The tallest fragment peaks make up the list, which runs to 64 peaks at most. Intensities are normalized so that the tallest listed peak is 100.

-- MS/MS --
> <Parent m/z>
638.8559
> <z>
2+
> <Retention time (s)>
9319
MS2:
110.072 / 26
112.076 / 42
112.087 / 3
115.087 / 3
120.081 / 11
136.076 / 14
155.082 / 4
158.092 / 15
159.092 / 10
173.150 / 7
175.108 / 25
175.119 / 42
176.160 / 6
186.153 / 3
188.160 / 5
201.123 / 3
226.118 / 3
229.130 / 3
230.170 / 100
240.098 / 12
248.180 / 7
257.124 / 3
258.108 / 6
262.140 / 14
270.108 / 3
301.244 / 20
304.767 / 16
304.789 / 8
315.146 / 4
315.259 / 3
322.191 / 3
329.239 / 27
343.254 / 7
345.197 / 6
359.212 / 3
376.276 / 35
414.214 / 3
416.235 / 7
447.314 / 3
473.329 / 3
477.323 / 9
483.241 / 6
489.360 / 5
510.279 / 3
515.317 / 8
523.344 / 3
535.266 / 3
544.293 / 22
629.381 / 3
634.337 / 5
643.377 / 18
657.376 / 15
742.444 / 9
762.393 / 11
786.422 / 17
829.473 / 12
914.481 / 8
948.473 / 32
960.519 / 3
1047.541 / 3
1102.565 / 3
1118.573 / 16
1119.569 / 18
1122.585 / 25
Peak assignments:
112.087,imm R-17
158.092,y1-17
159.092,imm W
175.119,y1
229.130,y2-17
230.170,whole tag
301.244,a1
329.239,b1
414.214,int. WQV
515.317,b2
535.266,y5
634.337,y6
643.377,b3
742.444,b4
762.393,y7
829.473,b5
948.473,y8
960.519,b6
Peptide call: (tmt)-VWQVSMAAR (99%)
Calculated monoisotopic mass: 1275.6961 Da
Precursor error: +0.9 ppm
Cleavages seen: 7 of 8
Protein match: Small ribosomal subunit protein RACK1 (RACK1, D2D3S7)
Observed mass: 1275.697 Da
Order not fixed by the main ion series: none

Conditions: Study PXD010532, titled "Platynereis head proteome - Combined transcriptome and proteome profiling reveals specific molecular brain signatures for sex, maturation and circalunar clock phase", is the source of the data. Taxon: Platynereis dumerilii. Recorded for this sample: material: head; time: immature; mixed in run: new moon and free-running full moon, immature heads. The peptides come from proteins digested with trypsin. Acquisition details: instrument Q Exactive, fragmentation HCD.